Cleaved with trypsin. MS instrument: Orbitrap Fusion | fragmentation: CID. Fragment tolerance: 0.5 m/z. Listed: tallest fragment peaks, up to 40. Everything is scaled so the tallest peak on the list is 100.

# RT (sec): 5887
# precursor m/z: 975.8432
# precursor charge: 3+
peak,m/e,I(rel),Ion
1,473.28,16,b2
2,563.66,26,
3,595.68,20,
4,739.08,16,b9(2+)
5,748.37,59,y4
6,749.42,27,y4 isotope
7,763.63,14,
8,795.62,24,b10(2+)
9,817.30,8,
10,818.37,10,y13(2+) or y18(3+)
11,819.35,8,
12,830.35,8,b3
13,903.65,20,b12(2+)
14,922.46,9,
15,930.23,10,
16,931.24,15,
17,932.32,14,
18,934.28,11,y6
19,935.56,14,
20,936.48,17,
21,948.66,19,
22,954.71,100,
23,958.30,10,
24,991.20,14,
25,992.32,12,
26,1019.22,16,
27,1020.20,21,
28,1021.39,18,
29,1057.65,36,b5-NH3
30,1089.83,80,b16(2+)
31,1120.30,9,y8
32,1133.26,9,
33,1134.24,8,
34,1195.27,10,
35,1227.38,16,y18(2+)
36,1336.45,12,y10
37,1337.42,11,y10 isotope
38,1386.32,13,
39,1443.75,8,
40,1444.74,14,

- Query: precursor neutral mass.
  2924.508 Da, the result of (m/z minus 1.00728) times 3.

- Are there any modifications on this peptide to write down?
  Yep: a TMT 6/10/11-plex tag on the N-terminus, a TMT 6/10/11-plex tag on K3, oxidation on M5 and a TMT 6/10/11-plex tag on K20.

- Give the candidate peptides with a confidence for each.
  [+229.1629]-QDK[+229.1629]PM[+15.9949]DTSVLSEEGGEPFQK[+229.1629]
Reliability: 0.99

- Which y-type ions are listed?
  y4, y6, y8, y10 and y18.

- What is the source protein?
  TP53-binding protein 1 (TP53BP1, Q12888), residues 388 to 407.